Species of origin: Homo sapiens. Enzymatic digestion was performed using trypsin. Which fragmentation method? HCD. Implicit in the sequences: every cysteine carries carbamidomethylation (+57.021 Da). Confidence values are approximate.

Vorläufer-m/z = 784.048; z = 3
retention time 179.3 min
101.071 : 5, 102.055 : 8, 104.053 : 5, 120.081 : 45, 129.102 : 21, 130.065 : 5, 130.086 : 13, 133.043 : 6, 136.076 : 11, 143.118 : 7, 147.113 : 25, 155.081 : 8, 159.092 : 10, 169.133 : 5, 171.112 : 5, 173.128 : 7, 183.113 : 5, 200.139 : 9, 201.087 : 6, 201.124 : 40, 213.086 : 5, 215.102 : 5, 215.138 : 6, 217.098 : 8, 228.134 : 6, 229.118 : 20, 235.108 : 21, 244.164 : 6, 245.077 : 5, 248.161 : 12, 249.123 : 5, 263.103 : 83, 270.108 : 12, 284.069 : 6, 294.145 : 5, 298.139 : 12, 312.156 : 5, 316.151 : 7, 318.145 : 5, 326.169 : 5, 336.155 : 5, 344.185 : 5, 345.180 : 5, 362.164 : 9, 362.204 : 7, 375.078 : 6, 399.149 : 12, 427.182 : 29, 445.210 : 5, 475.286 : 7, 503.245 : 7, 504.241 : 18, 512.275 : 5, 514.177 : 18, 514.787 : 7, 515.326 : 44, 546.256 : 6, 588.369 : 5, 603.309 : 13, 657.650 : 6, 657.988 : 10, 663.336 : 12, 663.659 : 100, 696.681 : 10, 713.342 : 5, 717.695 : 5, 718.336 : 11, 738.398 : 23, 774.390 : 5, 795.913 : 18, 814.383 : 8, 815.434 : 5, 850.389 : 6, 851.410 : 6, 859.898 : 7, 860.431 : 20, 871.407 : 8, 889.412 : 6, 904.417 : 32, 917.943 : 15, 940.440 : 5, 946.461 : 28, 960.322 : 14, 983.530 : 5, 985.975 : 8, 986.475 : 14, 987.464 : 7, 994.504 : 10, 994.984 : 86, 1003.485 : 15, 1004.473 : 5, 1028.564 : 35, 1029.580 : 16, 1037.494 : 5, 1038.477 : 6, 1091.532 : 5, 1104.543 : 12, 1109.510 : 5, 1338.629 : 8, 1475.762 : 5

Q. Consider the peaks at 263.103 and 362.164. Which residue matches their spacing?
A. Observed difference: 99.061. Matching residue: valine (V). Residue mass: 99.068.

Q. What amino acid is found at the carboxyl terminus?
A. K, that is, lysine.

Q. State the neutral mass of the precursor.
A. Multiplying (m/z − 1.00728) by 3 gives a neutral mass of 2349.122 Da.

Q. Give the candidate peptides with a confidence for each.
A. FDVPGDEN[+0.9840]AEMDARTILLNTK (99%)

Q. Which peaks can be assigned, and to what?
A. imm E = 102.055, imm M = 104.053, imm F = 120.081, y1-H2O = 129.102, y1-NH3 = 130.086, y1 = 147.113, a2 = 235.108, y2 = 248.161, b2 = 263.103, int. PGD = 270.108, int. DVP = 312.156, y3-NH3 = 345.180, b3 = 362.164, y3 = 362.204, int. PGDE = 399.149, y4 = 475.286, int. PGDEN[+0.9840] = 514.177, y9++ = 515.326, y5 = 588.369, y18+++ = 663.659, y19+++ = 696.681, y13++ = 738.398, y14++ = 795.913, y15++ = 860.431, y16++ = 917.943, y17++ = 946.461, b18-H2O++ = 985.975, y18-NH3++ = 986.475, b18++ = 994.984